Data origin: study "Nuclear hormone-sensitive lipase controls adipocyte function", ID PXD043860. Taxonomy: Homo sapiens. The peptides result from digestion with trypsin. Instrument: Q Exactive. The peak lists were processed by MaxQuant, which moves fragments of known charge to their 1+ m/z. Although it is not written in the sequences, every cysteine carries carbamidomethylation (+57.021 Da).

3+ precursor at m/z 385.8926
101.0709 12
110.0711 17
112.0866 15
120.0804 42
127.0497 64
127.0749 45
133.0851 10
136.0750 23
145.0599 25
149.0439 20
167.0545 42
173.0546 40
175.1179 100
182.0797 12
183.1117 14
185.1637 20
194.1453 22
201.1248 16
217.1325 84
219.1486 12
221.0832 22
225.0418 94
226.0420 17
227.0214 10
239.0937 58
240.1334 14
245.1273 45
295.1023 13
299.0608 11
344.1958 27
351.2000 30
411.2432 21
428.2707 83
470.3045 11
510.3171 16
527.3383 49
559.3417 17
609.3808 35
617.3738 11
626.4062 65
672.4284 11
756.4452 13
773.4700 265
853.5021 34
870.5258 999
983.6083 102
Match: GDLPFVVPRR [99%]
Mods: none
Cleavages seen: 7 of 9
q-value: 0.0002
Measured neutral mass: 1154.656 Da
Matched peaks:
101.0709 12 ?
110.0711 17 ?
112.0866 15 imm. R-NH3
120.0804 42 imm. F
127.0497 64 ?
127.0749 45 ?
133.0851 10 ?
136.0750 23 ?
145.0599 25 a2
149.0439 20 ?
167.0545 42 ?
173.0546 40 b2
175.1179 100 y1
182.0797 12 ?
183.1117 14 ?
185.1637 20 ?
194.1453 22 ?
201.1248 16 ?
217.1325 84 int PF-CO
219.1486 12 ?
221.0832 22 ?
225.0418 94 ?
226.0420 17 ?
227.0214 10 ?
239.0937 58 ?
240.1334 14 ?
245.1273 45 int PF
295.1023 13 ?
299.0608 11 ?
344.1958 27 int PFV
351.2000 30 ?
411.2432 21 y3-NH3
428.2707 83 y3
470.3045 11 ?
510.3171 16 y4-NH3
527.3383 49 y4
559.3417 17 ?
609.3808 35 y5-NH3
617.3738 11 ?
626.4062 65 y5
672.4284 11 ?
756.4452 13 y6-NH3
773.4700 265 y6
853.5021 34 y7-NH3
870.5258 999 y7
983.6083 102 y8